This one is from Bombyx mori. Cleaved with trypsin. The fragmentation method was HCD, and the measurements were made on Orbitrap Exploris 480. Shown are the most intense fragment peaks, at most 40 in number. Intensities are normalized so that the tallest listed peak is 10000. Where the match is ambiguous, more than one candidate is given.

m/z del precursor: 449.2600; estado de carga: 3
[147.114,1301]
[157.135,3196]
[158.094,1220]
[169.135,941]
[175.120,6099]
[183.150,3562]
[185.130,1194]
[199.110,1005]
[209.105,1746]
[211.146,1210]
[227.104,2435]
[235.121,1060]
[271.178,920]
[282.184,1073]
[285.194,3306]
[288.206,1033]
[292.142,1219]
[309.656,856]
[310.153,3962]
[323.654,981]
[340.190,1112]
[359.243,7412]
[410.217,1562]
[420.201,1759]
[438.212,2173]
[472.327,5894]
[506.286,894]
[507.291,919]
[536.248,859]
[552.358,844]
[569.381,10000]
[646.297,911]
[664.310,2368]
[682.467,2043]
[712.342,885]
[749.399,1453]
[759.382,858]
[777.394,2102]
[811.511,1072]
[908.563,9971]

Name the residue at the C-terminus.
Arginine, written R.

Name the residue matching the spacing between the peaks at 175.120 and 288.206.
For a gap of 113.086, the match is leucine or isoleucine (L/I), with residue mass 113.084.

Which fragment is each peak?
175.120 [y1 +R] | 288.206 [y2 +L] | 359.243 [y3 +A] | 472.327 [y4 +I] | 569.381 [y5 +P] | 285.194 [y5++] | 682.467 [y6 +L] | 811.511 [y7 +E] | 908.563 [y8 +P] | 438.212 [b5] | 664.310 [b7 +PE] | 777.394 [b8 +L] | 158.094 [y1-NH3] | 271.178 [y2-NH3] | 552.358 [y5-NH3] | 420.201 [b5-H2O] | 646.297 [b7-H2O] | 323.654 [b7-H2O++] | 759.382 [b8-H2O] | 410.217 [a5] | 749.399 [a8] | 157.135 [internal IA-CO] | 183.150 [internal LP-CO] | 185.130 [internal IA] | 199.110 [internal PE-CO] | 209.105 [internal AH] | 211.146 [internal LP] | 227.104 [internal PE] | 235.121 [internal HP] | 282.184 [internal PIA] | 292.142 [internal TAH-H2O] | 310.153 [internal TAH] | 340.190 [internal PEL]

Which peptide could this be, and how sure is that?
GATAHPELPIALR (0.99)

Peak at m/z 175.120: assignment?
The ion observed at m/z 175.120 is y1. It represents the last residue (R), charge 1+.

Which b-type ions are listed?
b5, b7 and b8.